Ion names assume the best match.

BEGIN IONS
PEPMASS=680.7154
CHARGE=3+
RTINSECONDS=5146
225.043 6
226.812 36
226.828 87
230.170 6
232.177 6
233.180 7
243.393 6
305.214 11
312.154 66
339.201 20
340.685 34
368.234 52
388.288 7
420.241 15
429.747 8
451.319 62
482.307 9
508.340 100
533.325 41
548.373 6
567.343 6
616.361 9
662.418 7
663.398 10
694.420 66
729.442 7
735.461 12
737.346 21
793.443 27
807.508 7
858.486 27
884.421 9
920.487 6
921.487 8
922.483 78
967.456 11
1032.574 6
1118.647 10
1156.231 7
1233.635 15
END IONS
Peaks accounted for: 451.319 y1 +K(tmtpro); 508.340 y2 +G; 694.420 y3 +W; 807.508 y4 +I; 1118.647 y7 +PVD; 420.241 b1 +(tmtpro)-D; 533.325 b2 +I; 793.443 b4 +M(ox)I; 922.483 b5 +E; 1233.635 b8 +PVD; 339.201 y3-NH3++; 616.361 b3-CH4SO; 729.442 b4-CH4SO; 858.486 b5-CH4SO; 312.154 int(PVD); 305.214 whole tag
Candidates:
1. (tmtpro)-DIM(ox)IEPVDIWGK(tmtpro) - firm, 99%
Formula: C81[13C]14H152N16[15N]4O26S; Theoretical neutral mass: 2039.1258 Da; Error: -0.7 ppm; Intensity explained: 60%; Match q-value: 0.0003; Protein: GTPase Der (engA, Q6MLR3); Organism: Bdellovibrio bacteriovorus; Order not fixed by the main ion series: M3-I4, P6-D8

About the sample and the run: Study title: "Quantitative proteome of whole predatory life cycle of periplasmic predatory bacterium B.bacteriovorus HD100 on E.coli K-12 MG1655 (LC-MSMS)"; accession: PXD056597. The analysed material came from Bdellovibrio bacteriovorus HD100. The sample: strain: HD100 and K-12 MG1655; material: cell pellet; genotype: wild type; medium: Ca/HEPES buffer. Digestion was done with trypsin. Run on Orbitrap Fusion Lumos.